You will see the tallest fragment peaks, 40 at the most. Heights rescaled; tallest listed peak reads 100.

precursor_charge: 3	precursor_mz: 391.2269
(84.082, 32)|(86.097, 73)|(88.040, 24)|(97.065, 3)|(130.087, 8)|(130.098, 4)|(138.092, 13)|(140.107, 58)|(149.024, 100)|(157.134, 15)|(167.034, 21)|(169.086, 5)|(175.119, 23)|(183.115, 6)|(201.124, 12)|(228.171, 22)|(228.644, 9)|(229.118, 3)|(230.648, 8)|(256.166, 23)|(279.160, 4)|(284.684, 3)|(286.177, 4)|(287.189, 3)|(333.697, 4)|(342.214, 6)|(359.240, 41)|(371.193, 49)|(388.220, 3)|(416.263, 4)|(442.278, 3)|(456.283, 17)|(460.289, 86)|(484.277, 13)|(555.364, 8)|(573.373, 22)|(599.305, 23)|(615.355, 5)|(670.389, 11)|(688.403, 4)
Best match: K(prop)ADIDLTK(prop)R (fairly high, 85%)
Modified residues: propionylation on K1 and propionylation on K8; Molecular formula: C51H90N14O17; Monoisotopic mass: 1170.6608 Da; Organism: Homo sapiens; Residues the ladder does not order: K1-A2
Fragment ions:
(84.082, 32) ?|(86.097, 73) Imm-L/I|(88.040, 24) Imm-D|(97.065, 3) ?|(130.087, 8) ?|(130.098, 4) ?|(138.092, 13) ?|(140.107, 58) ?|(149.024, 100) ?|(157.134, 15) a1+|(167.034, 21) ?|(169.086, 5) ?|(175.119, 23) y1+|(183.115, 6) ?|(201.124, 12) int. DI-CO|(228.171, 22) a2+|(228.644, 9) ?|(229.118, 3) int. DI|(230.648, 8) y3++|(256.166, 23) b2+|(279.160, 4) ?|(284.684, 3) ?|(286.177, 4) int. TK(prop)|(287.189, 3) y4++|(333.697, 4) ?|(342.214, 6) y2-NH3+|(359.240, 41) y2+|(371.193, 49) b3+|(388.220, 3) ?|(416.263, 4) ?|(442.278, 3) y3-H2O+|(456.283, 17) a4+|(460.289, 86) y3+|(484.277, 13) b4+|(555.364, 8) y4-H2O+|(573.373, 22) y4+|(599.305, 23) b5+|(615.355, 5) ?|(670.389, 11) y5-H2O+|(688.403, 4) y5+

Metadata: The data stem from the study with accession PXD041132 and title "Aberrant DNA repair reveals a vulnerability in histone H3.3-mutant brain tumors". Sample source (organism): Homo sapiens. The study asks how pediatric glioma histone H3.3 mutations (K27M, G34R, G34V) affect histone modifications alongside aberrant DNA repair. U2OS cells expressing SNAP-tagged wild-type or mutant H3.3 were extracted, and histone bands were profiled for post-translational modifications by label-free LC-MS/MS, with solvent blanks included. Experimental condition: strain: U2OS; material: cells (histone gel bands from total extract). The proteins were cleaved with trypsin. MS2 spectra: HCD, acquired on Q Exactive HF.